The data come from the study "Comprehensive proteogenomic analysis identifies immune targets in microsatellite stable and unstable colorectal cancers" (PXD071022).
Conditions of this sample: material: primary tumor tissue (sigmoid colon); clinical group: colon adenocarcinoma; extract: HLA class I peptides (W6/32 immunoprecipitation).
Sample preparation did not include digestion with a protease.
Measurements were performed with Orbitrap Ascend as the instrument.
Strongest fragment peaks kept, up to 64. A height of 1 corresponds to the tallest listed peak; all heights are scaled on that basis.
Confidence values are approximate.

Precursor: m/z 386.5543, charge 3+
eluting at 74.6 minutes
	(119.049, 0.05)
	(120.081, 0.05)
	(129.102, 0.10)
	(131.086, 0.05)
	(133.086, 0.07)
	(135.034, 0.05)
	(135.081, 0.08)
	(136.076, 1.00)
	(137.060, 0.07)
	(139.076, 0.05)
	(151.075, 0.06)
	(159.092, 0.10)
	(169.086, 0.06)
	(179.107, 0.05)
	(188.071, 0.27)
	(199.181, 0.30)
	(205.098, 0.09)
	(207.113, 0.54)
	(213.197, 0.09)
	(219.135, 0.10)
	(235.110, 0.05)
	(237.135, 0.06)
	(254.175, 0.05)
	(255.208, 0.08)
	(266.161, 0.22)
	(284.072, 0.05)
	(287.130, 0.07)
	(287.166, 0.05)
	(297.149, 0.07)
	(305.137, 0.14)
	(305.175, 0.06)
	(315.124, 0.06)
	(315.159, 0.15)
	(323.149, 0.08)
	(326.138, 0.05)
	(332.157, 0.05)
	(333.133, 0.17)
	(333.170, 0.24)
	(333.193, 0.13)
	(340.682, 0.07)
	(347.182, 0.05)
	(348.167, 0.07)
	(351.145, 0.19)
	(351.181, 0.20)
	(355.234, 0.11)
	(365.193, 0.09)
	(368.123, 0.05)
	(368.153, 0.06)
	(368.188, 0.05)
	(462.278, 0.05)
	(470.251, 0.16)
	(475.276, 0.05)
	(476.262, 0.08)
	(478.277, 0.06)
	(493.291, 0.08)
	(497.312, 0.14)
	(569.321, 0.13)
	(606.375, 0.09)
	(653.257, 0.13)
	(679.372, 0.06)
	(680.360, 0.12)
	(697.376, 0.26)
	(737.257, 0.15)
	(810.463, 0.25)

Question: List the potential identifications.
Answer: AYLIQVHKW [0.99]

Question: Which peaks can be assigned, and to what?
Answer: 205.098 [y1], 333.193 [y2], 470.251 [y3], 569.321 [y4], 697.376 [y5], 810.463 [y6], 462.278 [y7^2], 235.110 [b2], 340.682 [y5-NH3^2], 207.113 [a2], 355.234 [int LIQ], 365.193 [int QVH], 478.277 [int IQVH], 493.291 [int QVHK], 136.076 [imm(Y)], 159.092 [imm(W)]